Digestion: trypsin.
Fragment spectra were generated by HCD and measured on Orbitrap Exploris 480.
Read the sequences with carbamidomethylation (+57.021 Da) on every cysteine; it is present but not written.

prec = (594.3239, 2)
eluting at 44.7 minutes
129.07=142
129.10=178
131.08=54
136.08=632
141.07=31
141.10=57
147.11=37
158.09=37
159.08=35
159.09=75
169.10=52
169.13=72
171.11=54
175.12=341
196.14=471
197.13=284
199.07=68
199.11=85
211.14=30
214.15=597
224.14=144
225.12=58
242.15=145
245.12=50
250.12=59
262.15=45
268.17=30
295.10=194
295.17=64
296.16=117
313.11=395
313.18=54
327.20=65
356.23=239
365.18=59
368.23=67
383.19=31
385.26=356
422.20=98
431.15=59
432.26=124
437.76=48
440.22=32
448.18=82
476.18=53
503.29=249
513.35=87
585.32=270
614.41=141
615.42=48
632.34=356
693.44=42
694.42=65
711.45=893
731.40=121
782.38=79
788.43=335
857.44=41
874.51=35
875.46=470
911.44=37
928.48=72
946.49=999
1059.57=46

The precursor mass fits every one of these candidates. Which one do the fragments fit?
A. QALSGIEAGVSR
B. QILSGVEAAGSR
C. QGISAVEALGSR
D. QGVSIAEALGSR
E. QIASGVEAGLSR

E fits best. Ion matches (b and y): 7 for A, 5 for B, 7 for C, 6 for D and 12 for E.

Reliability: confident
Ion assignments: 129.07: internal AG, 131.08: internal AS-CO, 141.07: internal AS-H2O, 158.09: y1-NH3, 159.08: internal AS, 171.11: internal GL, 175.12: y1, 214.15: a2, 224.14: b2-H2O, 225.12: b2-NH3, 242.15: b2, 245.12: y2-NH3, 262.15: y2, 295.17: b3-H2O, 296.16: b3-NH3, 313.18: b3, 383.19: b4-NH3, 432.26: y4, 440.22: b5-NH3, 503.29: y5, 585.32: parent-H2O²⁺, 632.34: y6, 731.40: y7, 788.43: y8, 857.44: y9-H2O, 875.46: y9, 928.48: y10-H2O, 946.49: y10, 1059.57: y11